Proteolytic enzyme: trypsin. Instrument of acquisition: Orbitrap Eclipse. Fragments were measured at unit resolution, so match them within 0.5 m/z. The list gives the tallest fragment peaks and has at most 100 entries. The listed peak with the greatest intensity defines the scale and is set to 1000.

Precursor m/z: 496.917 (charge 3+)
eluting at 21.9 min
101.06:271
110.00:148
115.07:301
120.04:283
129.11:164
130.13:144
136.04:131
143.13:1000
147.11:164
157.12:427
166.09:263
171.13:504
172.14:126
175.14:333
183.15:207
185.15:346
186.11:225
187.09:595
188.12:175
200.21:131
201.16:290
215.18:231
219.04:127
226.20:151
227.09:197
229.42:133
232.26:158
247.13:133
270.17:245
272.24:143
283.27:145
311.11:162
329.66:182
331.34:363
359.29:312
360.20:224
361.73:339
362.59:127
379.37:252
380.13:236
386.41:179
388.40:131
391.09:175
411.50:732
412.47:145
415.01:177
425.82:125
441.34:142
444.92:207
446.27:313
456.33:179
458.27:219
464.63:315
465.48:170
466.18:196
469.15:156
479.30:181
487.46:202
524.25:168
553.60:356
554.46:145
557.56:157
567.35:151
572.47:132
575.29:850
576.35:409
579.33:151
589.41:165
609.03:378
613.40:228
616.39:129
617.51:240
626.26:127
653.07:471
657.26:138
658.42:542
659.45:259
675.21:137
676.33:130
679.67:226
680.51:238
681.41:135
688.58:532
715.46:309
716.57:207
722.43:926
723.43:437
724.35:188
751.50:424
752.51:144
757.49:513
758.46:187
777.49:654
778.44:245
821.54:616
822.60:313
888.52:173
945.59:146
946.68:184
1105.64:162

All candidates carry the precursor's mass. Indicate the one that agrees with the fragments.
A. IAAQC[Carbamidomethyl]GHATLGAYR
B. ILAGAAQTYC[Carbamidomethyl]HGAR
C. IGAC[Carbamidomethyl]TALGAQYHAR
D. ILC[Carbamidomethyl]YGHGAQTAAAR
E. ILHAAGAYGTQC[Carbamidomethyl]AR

Option A. The b and y ions that match come to 15 for A, 5 for B, 5 for C, 6 for D and 3 for E.

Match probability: 99%
Fragment annotation: 175.14 is y1 | 466.18 is y4 | 579.33 is y5 | 680.51 is y6 | 751.50 is y7 | 888.52 is y8 | 444.92 is y8++ | 945.59 is y9 | 1105.64 is y10 | 553.60 is y10++ | 617.51 is y11++ | 653.07 is y12++ | 688.58 is y13++ | 185.15 is b2 | 157.12 is a2 or y1-H2O | 110.00 is immonium H | 136.04 is immonium Y | 681.41 is y6 iso1 | 752.51 is y7 iso1